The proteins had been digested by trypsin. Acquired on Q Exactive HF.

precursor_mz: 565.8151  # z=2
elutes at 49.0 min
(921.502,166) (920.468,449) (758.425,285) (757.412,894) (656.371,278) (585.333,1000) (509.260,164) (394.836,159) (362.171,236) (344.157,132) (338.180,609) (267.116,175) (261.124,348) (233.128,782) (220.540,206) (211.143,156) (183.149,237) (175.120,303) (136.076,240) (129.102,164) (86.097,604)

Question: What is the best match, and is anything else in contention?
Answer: IPYTAPIAER (99%)

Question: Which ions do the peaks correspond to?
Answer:
mz,ion
585.333,y5
757.412,y7
233.128,PY-28 internal
86.097,L/I immonium
920.468,y8
261.124,PY internal
175.120,y1
656.371,y6
136.076,Y immonium
183.149,a2
362.171,PYT internal
211.143,b2
344.157,PYT-18 internal

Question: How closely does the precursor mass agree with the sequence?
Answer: That is an error of +2.2 ppm, since the calculated m/z is 565.8139.

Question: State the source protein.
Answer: Sortase (SP_0467, A0A0H2UNU0), residues 202 to 211.

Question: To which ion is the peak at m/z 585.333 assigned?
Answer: Assignment for m/z 585.333: y5, i.e. the last 5 residues (PIAER), charge 1+.

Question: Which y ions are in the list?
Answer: y1, y5, y6, y7 and y8.